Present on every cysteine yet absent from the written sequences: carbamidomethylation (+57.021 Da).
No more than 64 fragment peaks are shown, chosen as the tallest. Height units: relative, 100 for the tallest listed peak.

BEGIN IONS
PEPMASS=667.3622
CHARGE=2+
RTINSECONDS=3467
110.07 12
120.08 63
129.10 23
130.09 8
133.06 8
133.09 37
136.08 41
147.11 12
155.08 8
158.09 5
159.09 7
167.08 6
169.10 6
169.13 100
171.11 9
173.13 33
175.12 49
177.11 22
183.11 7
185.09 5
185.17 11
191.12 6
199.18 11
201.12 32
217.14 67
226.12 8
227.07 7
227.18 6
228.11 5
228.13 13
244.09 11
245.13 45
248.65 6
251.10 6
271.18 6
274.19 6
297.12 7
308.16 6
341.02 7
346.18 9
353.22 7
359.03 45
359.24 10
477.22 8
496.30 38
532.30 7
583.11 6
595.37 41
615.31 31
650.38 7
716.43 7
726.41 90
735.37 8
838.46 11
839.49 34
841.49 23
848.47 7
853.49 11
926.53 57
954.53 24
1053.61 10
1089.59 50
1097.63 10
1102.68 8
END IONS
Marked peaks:
175.12  y1 +R
359.24  y3 +AL
496.30  y4 +H
595.37  y5 +V
726.41  y6 +M
839.49  y7 +I
926.53  y8 +S
1089.59  y9 +Y
245.13  b2 +LM
158.09  y1-NH3
271.18  y2-NH3
477.22  b4-H2O
217.14  a2
173.13  SI-CO internal
183.11  SI-H2O internal
201.12  SI internal
251.10  YS internal
110.07  immonium H
136.08  immonium Y
Peptide candidates:
1. LMYSIMVHALR 0.99
Chemical formula: C60H100N16O14S2 | Calculated mass: 1332.7046 Da | Mass error: +3.9 ppm | Share of listed intensity explained: 49% | Cleavages seen: 8 of 10 | Organism: Homo sapiens | Measured neutral mass: 1332.710 Da

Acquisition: The sample was taken from Homo sapiens. MS/MS fragmentation: HCD.